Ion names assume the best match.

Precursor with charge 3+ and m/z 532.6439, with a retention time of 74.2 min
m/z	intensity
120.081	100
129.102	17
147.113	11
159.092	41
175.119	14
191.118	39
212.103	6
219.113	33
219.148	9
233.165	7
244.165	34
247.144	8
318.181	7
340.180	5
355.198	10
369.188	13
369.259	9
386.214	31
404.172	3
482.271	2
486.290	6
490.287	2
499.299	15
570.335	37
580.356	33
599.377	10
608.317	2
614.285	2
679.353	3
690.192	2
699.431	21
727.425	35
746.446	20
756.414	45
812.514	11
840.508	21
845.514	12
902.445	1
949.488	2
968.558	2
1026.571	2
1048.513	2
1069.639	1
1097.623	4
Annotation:
ion	m/z
y(1) +R	175.119
y(3) +PN	386.214
y(4) +I	499.299
y(5) +A	570.335
y(6) +W	756.414
b(3) +RLV	369.259
b(5) +PN	580.356
b(6) +F	727.425
b(7) +L	840.508
b(9) +WA	1097.623
y(3)-NH3	369.188
y(4)-NH3	482.271
a(6)	699.431
a(7)	812.514
internal-PN	212.103
imm F	120.081
imm W	159.092
Proposed sequence: RLVPNFLWAIPNR, probability 99%
Mods: none
Mass error: +0.2 ppm
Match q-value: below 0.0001
Protein: Protein BEX4 (Bex4, Q9CWT2)
Protein positions: 55-67
Protein's organism: Mus musculus
Precursor neutral mass: 1594.910 Da

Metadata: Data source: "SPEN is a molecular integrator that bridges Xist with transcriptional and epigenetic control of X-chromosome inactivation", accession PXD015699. In terms of species, the sample is from Mus musculus. Sample details: material: nuclear extract; extract: GFP-trap immunoprecipitate. The sample was digested using trypsin. Peptides were fragmented with HCD and the spectra were recorded on Q Exactive HF-X.